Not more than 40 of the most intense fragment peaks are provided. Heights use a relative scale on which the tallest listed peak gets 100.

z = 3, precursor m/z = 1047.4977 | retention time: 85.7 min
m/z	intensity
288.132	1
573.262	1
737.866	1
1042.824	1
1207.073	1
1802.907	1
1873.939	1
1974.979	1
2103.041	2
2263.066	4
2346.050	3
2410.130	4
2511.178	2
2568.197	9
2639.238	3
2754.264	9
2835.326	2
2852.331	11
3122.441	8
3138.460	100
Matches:
- TWVDAGTFC(+57.02)QTAGGTLASIHSAEENTFLR	90%
Elemental formula: C136H206N38O46S
Calculated mass: 3139.4669 Da
Cleavages seen: 12 of 28
Protein match: Galactose-specific lectin nattectin-like (A0A8C9XA26)
Residues: 46-74
Marked peaks:
737.866	y13²⁺
1802.907	y17
1873.939	y18
1974.979	y19
2103.041	y20
2263.066	y21
2410.130	y22
2511.178	y23
2568.197	y24
2639.238	y25
2754.264	y26
288.132	b2
573.262	b5
2835.326	y27-H2O

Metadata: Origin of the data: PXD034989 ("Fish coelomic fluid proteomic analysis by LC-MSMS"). Digestion protease: trypsin. Instrument = timsTOF Pro.